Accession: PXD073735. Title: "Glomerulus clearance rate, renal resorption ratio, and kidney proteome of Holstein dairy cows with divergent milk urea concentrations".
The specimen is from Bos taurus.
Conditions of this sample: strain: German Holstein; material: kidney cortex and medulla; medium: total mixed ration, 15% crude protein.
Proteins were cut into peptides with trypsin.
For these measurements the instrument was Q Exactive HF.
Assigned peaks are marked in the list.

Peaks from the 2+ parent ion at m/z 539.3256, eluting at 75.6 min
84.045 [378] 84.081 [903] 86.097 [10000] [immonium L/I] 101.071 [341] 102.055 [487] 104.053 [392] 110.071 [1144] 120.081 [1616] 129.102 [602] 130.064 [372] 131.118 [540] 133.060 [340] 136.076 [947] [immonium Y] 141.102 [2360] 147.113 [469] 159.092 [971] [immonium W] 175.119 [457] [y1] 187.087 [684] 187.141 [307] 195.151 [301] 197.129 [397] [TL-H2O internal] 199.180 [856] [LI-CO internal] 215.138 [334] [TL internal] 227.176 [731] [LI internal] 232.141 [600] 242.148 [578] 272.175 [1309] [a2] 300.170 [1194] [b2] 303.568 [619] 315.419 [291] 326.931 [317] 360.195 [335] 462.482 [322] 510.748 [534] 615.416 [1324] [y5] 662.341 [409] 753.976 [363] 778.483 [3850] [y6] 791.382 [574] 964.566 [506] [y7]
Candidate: IWYTLIIR
ID confidence: 0.95
Mods: none; Error: -1.5 ppm; Intensity explained: 59%; Cleavages seen: 4 of 7; Neutral mass: 1076.637 Da; Residues the ladder does not order: T4-I7